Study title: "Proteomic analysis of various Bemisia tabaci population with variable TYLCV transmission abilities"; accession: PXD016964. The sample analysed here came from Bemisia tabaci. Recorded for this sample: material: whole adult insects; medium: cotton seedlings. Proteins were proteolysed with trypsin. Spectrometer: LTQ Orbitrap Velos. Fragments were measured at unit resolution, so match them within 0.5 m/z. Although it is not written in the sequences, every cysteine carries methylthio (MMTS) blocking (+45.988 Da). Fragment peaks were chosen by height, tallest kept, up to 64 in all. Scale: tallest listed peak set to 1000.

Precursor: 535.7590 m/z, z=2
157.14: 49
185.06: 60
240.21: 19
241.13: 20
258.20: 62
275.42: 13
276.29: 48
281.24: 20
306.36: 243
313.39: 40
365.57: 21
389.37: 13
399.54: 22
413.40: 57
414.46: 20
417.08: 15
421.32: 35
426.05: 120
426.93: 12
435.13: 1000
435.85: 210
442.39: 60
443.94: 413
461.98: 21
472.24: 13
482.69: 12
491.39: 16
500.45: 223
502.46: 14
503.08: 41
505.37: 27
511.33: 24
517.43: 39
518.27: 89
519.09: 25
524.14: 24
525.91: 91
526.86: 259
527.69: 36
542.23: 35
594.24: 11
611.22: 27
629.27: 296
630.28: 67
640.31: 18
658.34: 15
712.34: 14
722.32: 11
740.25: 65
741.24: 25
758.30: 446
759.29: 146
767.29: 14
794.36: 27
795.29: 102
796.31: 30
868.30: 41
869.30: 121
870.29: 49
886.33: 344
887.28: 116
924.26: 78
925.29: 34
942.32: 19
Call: ALQESEHEK
Chance of being right: 99%
Competing matches: none close
Calculated monoisotopic mass: 1069.5040 Da
Mass error: -0.5 ppm
Backbone bonds with an ion: 7 of 8
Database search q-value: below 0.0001
Observed mass: 1069.503 Da
Fragment matches:
542.23: y4
629.27: y5
758.30: y6
886.33: y7
443.94: y7²⁺
500.45: y8²⁺
185.06: b2
795.29: b7
924.26: b8
258.20: y2-H2O
524.14: y4-H2O
611.22: y5-H2O
306.36: y5-H2O²⁺
740.25: y6-H2O
868.30: y7-H2O
869.30: y7-NH3
511.33: b5-H2O
157.14: a2
526.86: p-H2O²⁺
759.29: y6 13C
796.31: b7 13C
870.29: y7-NH3 13C
887.28: y7 13C
925.29: b8 13C